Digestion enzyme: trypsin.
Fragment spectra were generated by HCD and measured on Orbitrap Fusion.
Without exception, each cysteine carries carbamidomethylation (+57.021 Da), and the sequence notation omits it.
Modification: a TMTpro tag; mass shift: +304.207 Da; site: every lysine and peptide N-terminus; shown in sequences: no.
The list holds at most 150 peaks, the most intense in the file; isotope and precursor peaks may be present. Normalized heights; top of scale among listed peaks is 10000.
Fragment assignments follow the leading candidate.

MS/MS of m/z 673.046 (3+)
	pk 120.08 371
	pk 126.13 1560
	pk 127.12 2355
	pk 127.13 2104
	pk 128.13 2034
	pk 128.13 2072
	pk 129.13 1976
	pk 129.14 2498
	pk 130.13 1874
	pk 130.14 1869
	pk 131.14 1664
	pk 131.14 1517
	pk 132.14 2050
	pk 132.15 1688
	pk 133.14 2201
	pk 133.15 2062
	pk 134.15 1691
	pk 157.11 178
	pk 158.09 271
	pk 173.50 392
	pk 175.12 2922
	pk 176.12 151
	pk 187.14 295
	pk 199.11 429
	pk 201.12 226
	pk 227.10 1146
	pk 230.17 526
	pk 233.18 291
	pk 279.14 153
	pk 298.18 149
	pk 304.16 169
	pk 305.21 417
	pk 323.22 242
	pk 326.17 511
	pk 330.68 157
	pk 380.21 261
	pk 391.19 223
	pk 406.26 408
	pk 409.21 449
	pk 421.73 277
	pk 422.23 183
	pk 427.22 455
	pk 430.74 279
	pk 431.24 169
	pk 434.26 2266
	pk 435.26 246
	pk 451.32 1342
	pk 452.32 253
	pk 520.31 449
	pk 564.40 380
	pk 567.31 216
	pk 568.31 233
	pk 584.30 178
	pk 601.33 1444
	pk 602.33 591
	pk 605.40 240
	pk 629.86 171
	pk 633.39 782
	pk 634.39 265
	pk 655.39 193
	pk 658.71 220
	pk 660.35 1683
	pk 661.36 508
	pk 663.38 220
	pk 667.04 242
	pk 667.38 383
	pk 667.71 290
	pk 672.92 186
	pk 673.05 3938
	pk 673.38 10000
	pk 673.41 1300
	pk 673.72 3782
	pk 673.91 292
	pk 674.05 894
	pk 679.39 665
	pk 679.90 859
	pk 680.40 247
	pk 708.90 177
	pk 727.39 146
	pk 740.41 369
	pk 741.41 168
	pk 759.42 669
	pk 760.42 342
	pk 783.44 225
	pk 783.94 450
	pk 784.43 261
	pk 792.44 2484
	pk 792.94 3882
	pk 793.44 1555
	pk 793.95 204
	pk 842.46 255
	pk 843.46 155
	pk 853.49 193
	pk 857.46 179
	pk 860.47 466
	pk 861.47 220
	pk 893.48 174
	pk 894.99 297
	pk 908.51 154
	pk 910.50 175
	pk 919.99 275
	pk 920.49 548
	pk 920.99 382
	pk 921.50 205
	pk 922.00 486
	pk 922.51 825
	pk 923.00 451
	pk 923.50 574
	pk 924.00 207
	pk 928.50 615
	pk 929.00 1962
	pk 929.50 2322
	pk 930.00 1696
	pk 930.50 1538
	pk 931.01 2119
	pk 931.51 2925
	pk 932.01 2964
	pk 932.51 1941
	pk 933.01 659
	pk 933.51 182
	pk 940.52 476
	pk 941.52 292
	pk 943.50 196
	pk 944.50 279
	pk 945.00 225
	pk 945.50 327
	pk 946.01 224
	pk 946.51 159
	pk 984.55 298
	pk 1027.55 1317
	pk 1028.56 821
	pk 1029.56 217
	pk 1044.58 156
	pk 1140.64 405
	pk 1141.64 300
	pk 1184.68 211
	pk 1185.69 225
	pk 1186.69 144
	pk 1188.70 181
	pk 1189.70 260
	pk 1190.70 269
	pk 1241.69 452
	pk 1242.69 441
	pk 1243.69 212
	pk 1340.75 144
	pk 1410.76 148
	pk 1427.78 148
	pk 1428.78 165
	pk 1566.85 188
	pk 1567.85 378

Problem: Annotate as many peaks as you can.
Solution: y1 +R (175.12), y2 +E (304.16), y3 +S (391.19), y5 +PI (601.33), y9 (1044.58), y11^2 +TI (629.86), y12^2 +V (679.39), y14^2 +PE (792.44), b1 +E (434.26), b3 +PE (660.35), b4 +V (759.42), b5 +T (860.47), b10^2 (708.90), y1-18 (157.11), y1-17 (158.09), y5-17 (584.30), y6-17 (740.41), y7-17 (853.49), y8-17 (940.52), y9-17 (1027.55), y10-17 (1140.64), y11-17 (1241.69), y12-17 (1340.75), y14-17 (1566.85), y14-18^2 (783.44), y14-17^2 (783.94), b5-18 (842.46), a1 (406.26), prec-18^3 (667.04), prec^3 (673.05), internal PIS (298.18), internal PEV (326.17), internal PEVT (427.22), intact tag (305.21), reporter (126.13), reporter (127.12), reporter (127.13), reporter (128.13), reporter (128.13), reporter (129.13), reporter (129.14), reporter (130.13), reporter (130.14), reporter (131.14), reporter (131.14), reporter (132.14), reporter (132.15), reporter (133.14), reporter (133.15), reporter (134.15), y1 M+1 (176.12), b1 M+1 (435.26), y5 M+1 (602.33), b3 M+1 (661.36), prec-18^3 M+1 (667.38), prec-18^3 M+2 (667.71), y12^2 M+1 (679.90), y12^2 M+2 (680.40), y6-17 M+1 (741.41), b4 M+1 (760.42), y14-17^2 M+1 (784.43), y14^2 M+1 (792.94), y14^2 M+2 (793.44), y14^2 M+3 (793.95), b5-18 M+1 (843.46), b5 M+1 (861.47), y8-17 M+1 (941.52), y9-17 M+1 (1028.56), y9-17 M+2 (1029.56), y10-17 M+1 (1141.64), y11-17 M+1 (1242.69), y11-17 M+2 (1243.69)

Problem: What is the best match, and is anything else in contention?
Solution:
1. EPEVTISSIRPISER (confidence 0.99)